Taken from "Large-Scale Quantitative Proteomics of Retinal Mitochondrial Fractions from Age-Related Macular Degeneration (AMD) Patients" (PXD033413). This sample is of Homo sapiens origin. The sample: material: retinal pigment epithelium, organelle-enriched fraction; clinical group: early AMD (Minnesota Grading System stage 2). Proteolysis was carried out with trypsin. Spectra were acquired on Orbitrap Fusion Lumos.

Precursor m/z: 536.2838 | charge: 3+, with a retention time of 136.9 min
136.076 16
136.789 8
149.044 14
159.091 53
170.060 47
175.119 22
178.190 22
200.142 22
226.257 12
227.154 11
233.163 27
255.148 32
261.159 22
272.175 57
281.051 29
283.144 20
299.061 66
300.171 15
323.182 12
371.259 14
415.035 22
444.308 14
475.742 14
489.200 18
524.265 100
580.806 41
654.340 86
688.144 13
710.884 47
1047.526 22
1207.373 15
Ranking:
  WLFLPFEDDLRR - 99%
PTMs: none | Formula: C77H111N19O19 | Calculated mass: 1605.8304 Da | Error: -0.5 ppm | Cleavages seen: 7 of 11 | From protein: Nucleoredoxin-like protein 1 (NXNL1, Q96CM4) | Taxon: Homo sapiens | Observed mass: 1605.830 Da | Stretches of unproven order: F6-D9, L10-R11
Annotation:
159.09,immonium W
175.12,y_1
233.16,LF-CO internal
261.16,LF internal
272.18,a_2
300.17,b_2
444.31,y_3
475.74,y_7++
489.20,PFED internal
524.27,y_8++
580.81,y_9++
654.34,y_10++
710.88,y_11++
1047.53,y_8